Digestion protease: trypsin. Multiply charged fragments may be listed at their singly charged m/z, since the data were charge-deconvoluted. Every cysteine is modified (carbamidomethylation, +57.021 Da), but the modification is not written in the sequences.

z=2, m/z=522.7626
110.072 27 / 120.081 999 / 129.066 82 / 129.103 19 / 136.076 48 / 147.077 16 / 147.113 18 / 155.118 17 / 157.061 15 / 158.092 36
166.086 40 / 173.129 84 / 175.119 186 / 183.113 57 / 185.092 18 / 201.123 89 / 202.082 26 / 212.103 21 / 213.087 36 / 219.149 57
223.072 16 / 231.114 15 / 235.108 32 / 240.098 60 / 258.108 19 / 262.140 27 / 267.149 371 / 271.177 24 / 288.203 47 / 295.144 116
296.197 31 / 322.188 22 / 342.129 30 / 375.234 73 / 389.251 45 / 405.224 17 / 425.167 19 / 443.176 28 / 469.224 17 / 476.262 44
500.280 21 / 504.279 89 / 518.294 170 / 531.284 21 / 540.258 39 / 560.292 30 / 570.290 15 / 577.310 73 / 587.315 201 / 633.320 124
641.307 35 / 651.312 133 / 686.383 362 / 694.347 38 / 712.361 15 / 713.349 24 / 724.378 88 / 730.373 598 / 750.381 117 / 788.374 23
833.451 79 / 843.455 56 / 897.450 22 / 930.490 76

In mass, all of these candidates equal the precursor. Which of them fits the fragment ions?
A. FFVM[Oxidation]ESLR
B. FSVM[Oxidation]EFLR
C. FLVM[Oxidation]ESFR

A, peptide FFVM[Oxidation]ESLR.

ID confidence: 99%
Ion assignments: [(120.081, "imm(F)"), (158.092, "y1-17"), (173.129, "int SL-28"), (175.119, "y1"), (183.113, "int SL-18"), (201.123, "int SL"), (267.149, "a2"), (271.177, "y2-17"), (288.203, "y2"), (295.144, "b2"), (375.234, "y3"), (504.279, "y4"), (587.315, "y5-64"), (651.312, "y5"), (686.383, "y6-64"), (750.381, "y6"), (833.451, "y7-64"), (897.450, "y7")]